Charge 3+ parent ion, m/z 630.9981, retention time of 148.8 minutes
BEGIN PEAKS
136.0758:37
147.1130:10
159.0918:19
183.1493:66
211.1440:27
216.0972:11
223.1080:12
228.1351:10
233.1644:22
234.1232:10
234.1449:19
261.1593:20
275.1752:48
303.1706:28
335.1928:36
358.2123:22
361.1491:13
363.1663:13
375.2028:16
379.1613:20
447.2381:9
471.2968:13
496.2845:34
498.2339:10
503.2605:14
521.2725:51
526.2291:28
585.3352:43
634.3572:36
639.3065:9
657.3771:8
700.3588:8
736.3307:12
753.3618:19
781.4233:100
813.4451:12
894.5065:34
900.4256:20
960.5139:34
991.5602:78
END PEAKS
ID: YSQFINFPIFLWTSK
Match confidence: firm
Formula: C95H131N19O22
Calculated monoisotopic mass: 1889.9716 Da
Intensity explained: 80%
Backbone bonds with an ion: 11 of 14
From protein: Histidine kinase/HSP90-like ATPase domain-containing protein (NEMVEDRAFT_v1g181671, A7RT97)
Residues: 273-287
Species: Nematostella vectensis
Assigned peaks:
y(6)	781.4233
y(8)	991.5602
int(PI-CO)	183.1493
y(4)	521.2725
imm Y	136.0758
y(5)	634.3572
y(3)	335.1928
y(7)	894.5065
y(8)^2	496.2845
b(4)	526.2291
int(PI)	211.1440
int(FI-CO)	233.1644
int(FPI)	358.2123
int(FI)	261.1593
b(3)	379.1613
b(7)	900.4256
y(2)	234.1449
b(6)	753.3618
int(FIN)	375.2028
y(4)-H2O	503.2605
int(PIFL)	471.2968
b(3)-H2O	361.1491
int(SQF)	363.1663
a(2)	223.1080
b(6)-NH3	736.3307
int(SQ)	216.0972
a(4)	498.2339
y(1)	147.1130
int(IN)	228.1351
int(FLW)	447.2381
int(PIFLW)	657.3771

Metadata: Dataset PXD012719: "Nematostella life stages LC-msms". Species sampled: Nematostella vectensis. The sample was digested using trypsin. MS2 spectra: HCD, acquired on Q Exactive.